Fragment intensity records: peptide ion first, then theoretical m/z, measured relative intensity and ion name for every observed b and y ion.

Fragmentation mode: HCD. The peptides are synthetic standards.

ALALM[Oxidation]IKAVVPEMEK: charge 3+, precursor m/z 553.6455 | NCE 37
• (147.113 176) <y1>
• (185.128 486) <b2>
• (256.166 94) <b3>
• (276.155 155) <y2>
• (317.149 76) <y5(2+)>
• (369.250 14) <b4>
• (407.196 267) <y3>
• (515.784 56) <y9(2+)>
• (516.285 39) <b5>
• (536.238 72) <y4>
• (572.326 12) <y10(2+)>
• (629.369 19) <b6>
• (633.291 1000) <y5>
• (645.843 96) <y11(2+)>
• (702.385 56) <y12(2+)>
• (732.360 193) <y6>
• (737.904 122) <y13(2+)>
• (757.464 23) <b7>
• (828.501 83) <b8>
• (831.428 123) <y7>
• (902.465 303) <y8>
• (927.570 34) <b9>
• (1030.560 187) <y9>
• (1143.644 77) <y10>

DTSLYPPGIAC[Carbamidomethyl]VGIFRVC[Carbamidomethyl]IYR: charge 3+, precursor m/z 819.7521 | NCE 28
• (175.119 34) <y1>
• (217.082 22) <b2>
• (304.114 47) <b3>
• (417.198 52) <b4>
• (580.261 41) <b5>
• (842.445 16) <y14(2+)>
• (890.971 158) <y15(2+)>
• (939.497 1000) <y16(2+)>
• (1021.029 163) <y17(2+)>
• (1077.571 24) <y18(2+)>
• (1121.087 17) <y19(2+)>

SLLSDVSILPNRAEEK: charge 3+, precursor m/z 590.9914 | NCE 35
• (147.113 251) <y1>
• (201.123 996) <b2>
• (276.155 143) <y2>
• (314.207 130) <b3>
• (401.239 32) <b4>
• (422.220 103) <y7(2+)>
• (478.762 119) <y8(2+)>
• (516.266 46) <b5>
• (535.304 103) <y9(2+)>
• (578.820 233) <y10(2+)>
• (615.335 75) <b6>
• (628.354 301) <y11(2+)>
• (685.867 220) <y12(2+)>
• (729.383 547) <y13(2+)>
• (746.379 53) <y6>
• (785.925 390) <y14(2+)>
• (843.432 1000) <y7>
• (956.516 408) <y8>
• (1069.600 116) <y9>
• (1156.632 230) <y10>
• (1255.700 32) <y11>
• (1295.732 37) <b12>

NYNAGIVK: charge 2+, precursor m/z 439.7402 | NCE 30
• (147.113 418) <y1>
• (246.181 527) <y2>
• (278.114 225) <b2>
• (359.265 73) <y3>
• (382.719 10) <y7(2+)>
• (392.156 43) <b3>
• (416.287 273) <y4>
• (487.324 428) <y5>
• (601.367 1000) <y6>
• (633.299 9) <b6>
• (764.430 203) <y7>

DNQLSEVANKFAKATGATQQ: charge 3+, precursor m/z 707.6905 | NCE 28
• (147.076 1000) <y1>
• (230.077 133) <b2>
• (275.135 49) <y2>
• (358.136 214) <b3>
• (376.183 67) <y3>
• (471.220 90) <b4>
• (504.241 29) <y5>
• (758.891 37) <b14(2+)>
• (809.415 53) <b15(2+)>
• (825.926 156) <y16(2+)>
• (857.400 72) <b8>
• (873.444 52) <b17(2+)>
• (875.458 64) <y9>
• (882.468 116) <y17(2+)>
• (923.968 57) <b18(2+)>
• (946.497 106) <y18(2+)>
• (987.998 158) <b19(2+)>

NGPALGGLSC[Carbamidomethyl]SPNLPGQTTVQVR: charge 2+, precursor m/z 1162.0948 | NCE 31
• (175.119 66) <y1>
• (269.124 96) <b3>
• (274.187 56) <y2>
• (340.162 108) <b4>
• (402.246 114) <y3>
• (453.246 66) <b5>
• (501.314 45) <y4>
• (567.289 16) <b7>
• (602.362 49) <y5>
• (655.365 25) <y12(2+)>
• (680.373 30) <b8>
• (703.410 93) <y6>
• (767.405 20) <b9>
• (831.468 15) <y7>
• (888.490 53) <y8>
• (927.435 14) <b10>
• (935.976 15) <y18(2+)>
• (985.543 1000) <y9>
• (1014.467 23) <b11>
• (1076.563 50) <y21(2+)>
• (1098.627 104) <y10>
• (1105.073 13) <y22(2+)>
• (1212.670 33) <y11>
• (1225.563 17) <b13>
• (1309.722 425) <y12>
• (1338.647 43) <b14>
• (1396.754 177) <y13>
• (1556.785 160) <y14>
• (1643.817 243) <y15>
• (1756.901 37) <y16>
• (1813.922 81) <y17>
• (1870.944 204) <y18>
• (1984.028 25) <y19>

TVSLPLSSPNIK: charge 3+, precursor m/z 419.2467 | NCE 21
• (147.113 36) <y1>
• (201.123 1000) <b2>
• (288.155 30) <b3>
• (401.239 127) <b4>
• (428.250 915) <y8(2+)>
• (471.293 178) <y4>
• (498.292 71) <b5>
• (558.325 31) <y5>
• (645.357 299) <y6>
• (758.441 54) <y7>
• (855.493 163) <y8>

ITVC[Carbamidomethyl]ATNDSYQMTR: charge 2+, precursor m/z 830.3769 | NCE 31
• (175.119 177) <y1>
• (215.139 440) <b2>
• (276.167 188) <y2>
• (314.207 31) <b3>
• (407.207 244) <y3>
• (474.238 38) <b4>
• (535.266 238) <y4>
• (673.777 70) <y11(2+)>
• (698.329 188) <y5>
• (723.311 15) <y12(2+)>
• (785.361 705) <y6>
• (900.388 406) <y7>
• (1014.431 623) <y8>
• (1115.479 987) <y9>
• (1186.516 1000) <y10>
• (1346.546 978) <y11>
• (1445.615 303) <y12>
• (1546.662 66) <y13>

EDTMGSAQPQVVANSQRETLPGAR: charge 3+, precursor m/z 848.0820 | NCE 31
• (175.119 38) <y1>
• (245.077 62) <b2>
• (346.124 106) <b3>
• (400.230 48) <y4>
• (477.165 6) <b4>
• (513.314 7) <y5>
• (534.186 8) <b5>
• (557.802 13) <y10(2+)>
• (614.362 23) <y6>
• (614.823 22) <y11(2+)>
• (621.218 12) <b6>
• (650.342 84) <y12(2+)>
• (692.256 16) <b7>
• (699.876 70) <y13(2+)>
• (743.405 13) <y7>
• (749.410 44) <y14(2+)>
• (813.440 24) <y15(2+)>
• (820.314 9) <b8>
• (861.966 1000) <y16(2+)>
• (925.995 207) <y17(2+)>
• (961.514 192) <y18(2+)>
• (1005.030 150) <y19(2+)>
• (1033.541 459) <y20(2+)>
• (1099.061 88) <y21(2+)>
• (1149.585 31) <y22(2+)>

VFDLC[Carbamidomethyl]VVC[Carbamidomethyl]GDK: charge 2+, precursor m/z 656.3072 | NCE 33
• (147.113 97) <y1>
• (247.144 466) <b2>
• (262.140 58) <y2>
• (319.161 249) <y3>
• (362.171 988) <b3>
• (419.183 49) <y7(2+)>
• (475.255 45) <b4>
• (475.725 49) <y8(2+)>
• (479.192 879) <y4>
• (578.260 616) <y5>
• (606.773 22) <y10(2+)>
• (635.286 54) <b5>
• (677.329 478) <y6>
• (734.354 25) <b6>
• (833.423 4) <b7>
• (837.359 844) <y7>
• (950.443 402) <y8>
• (1050.475 3) <b9>
• (1065.470 1000) <y9>
• (1212.539 191) <y10>

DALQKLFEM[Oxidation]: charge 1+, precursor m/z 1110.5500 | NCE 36
• (166.053 89) <y1>
• (187.071 392) <b2>
• (295.096 48) <y2>
• (300.155 778) <b3>
• (428.214 469) <b4>
• (442.164 74) <y3>
• (555.248 59) <y4>
• (556.309 164) <b5>
• (669.393 1000) <b6>
• (683.343 259) <y5>
• (811.402 69) <y6>
• (816.461 236) <b7>
• (945.504 137) <b8>

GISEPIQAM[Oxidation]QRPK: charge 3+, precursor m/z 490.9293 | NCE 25
• (171.113 83) <b2>
• (244.166 11) <y2>
• (258.145 17) <b3>
• (387.187 5) <b4>
• (400.267 3) <y3>
• (437.732 14) <y7(2+)>
• (494.274 5) <y8(2+)>
• (528.325 8) <y4>
• (542.800 486) <y9(2+)>
• (607.322 46) <y10(2+)>
• (650.838 1000) <y11(2+)>
• (675.361 10) <y5>
• (746.398 27) <y6>
• (874.456 30) <y7>
• (987.540 6) <y8>
• (1084.593 17) <y9>